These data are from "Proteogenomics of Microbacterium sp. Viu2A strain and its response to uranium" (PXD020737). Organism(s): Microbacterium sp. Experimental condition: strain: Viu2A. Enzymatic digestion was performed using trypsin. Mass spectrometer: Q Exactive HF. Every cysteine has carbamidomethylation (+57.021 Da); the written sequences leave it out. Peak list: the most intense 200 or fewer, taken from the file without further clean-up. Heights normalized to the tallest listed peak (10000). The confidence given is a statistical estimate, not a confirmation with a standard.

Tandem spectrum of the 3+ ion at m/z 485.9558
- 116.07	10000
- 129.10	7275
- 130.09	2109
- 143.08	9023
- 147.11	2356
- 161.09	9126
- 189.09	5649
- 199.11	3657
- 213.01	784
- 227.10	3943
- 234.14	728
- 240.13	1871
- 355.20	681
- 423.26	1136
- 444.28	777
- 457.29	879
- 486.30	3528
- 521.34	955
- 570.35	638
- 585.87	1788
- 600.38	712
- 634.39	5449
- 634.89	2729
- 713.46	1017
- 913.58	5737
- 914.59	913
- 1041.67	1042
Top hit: STPEKSLLRPLSK (99%)
Modified residues: none | Formula: C64H114N18O20 | Calculated mass: 1454.8457 Da | Precursor error: -0.1 ppm | Matched intensity: 68% | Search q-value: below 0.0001 | Observed mass: 1454.846 Da
What each peak is:
m/z 161.09: a2
m/z 129.10: y1-H2O
m/z 913.58: y8
m/z 189.09: b2
m/z 634.39: y11²⁺
m/z 227.10: internal PE
m/z 199.11: internal TP
m/z 634.89: y11²⁺ 13C
m/z 147.11: y1
m/z 130.09: y1-NH3
m/z 585.87: y10²⁺
m/z 423.26: y11³⁺
m/z 1041.67: y9
m/z 713.46: y6
m/z 521.34: y9²⁺
m/z 457.29: y8²⁺
m/z 444.28: y4
m/z 234.14: y2
m/z 600.38: y5
m/z 355.20: internal PEK